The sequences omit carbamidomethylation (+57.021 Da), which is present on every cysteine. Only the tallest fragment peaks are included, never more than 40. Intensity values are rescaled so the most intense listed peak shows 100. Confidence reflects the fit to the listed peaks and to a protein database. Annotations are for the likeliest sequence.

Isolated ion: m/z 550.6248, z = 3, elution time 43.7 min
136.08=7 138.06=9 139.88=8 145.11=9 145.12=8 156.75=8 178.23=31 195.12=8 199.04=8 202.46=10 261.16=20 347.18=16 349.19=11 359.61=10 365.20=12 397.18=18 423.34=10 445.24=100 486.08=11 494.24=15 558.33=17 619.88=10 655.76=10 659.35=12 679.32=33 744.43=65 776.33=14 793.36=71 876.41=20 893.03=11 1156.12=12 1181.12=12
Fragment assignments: 261.16 y2 +NK, 445.24 y4 +PS, 558.33 y5 +I, 744.43 y7 +SV, 365.20 b3 +HNI, 494.24 b4 +E, 679.32 b6 +AN, 793.36 b7 +N, 397.18 b7^2+, 347.18 b3-18, 776.33 b7-17
Possible peptides:
#1 HNIEANNISVIPSNK, 99%
Modified residues: none; Precursor error: -0.4 ppm; Bond coverage: 8 of 14; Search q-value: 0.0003; From protein: RNA-binding protein, putative (PBANKA_1454800, A0A509AVH1); Position in protein: 559-573; Neutral mass: 1648.853 Da

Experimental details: Material from Plasmodium berghei ANKA was analysed. The sample: strain: ANKA. Digestion was done with trypsin. The mass spectrometer used for acquisition was Orbitrap Fusion Lumos.